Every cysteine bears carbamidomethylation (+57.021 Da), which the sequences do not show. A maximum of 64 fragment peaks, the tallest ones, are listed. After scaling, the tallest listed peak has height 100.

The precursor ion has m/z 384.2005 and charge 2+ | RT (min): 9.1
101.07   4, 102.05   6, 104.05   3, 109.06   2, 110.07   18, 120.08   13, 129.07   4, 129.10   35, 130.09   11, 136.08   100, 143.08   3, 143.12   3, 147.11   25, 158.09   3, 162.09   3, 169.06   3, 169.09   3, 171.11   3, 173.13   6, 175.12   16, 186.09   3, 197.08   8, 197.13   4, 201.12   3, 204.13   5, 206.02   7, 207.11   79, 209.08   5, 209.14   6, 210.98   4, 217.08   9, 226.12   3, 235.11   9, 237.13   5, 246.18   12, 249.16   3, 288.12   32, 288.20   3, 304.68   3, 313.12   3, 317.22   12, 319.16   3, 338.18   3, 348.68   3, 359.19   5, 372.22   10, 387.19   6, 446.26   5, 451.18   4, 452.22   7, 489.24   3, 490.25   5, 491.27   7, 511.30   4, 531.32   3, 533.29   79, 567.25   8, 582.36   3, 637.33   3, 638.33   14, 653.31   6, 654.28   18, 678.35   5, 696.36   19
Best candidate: AYSEAVK, 0.99
Mods: none
Chemical formula: C34H54N8O12
Calculated mass: 766.3861 Da
Error: +0.4 ppm
Precursor neutral mass: 766.386 Da
Order not fixed by the main ion series: none
Fragment assignments: 136.08 is Imm-Y | 533.29 is y5 | 207.11 is a2 | 129.10 is y1-H2O | 288.12 is int SEA | 147.11 is y1 | 696.36 is y6 | 317.22 is y3 | 246.18 is y2 | 130.09 is y1-NH3 | 235.11 is b2 | 217.08 is int SE | 102.05 is Imm-E | 387.19 is int SEAV | 678.35 is y6-H2O | 446.26 is y4 | 451.18 is b4 | 143.12 is int AV-CO | 171.11 is int AV | 348.68 is y6++

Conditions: The digest was prepared with trypsin. Acquired on Orbitrap Exploris 480 with HCD.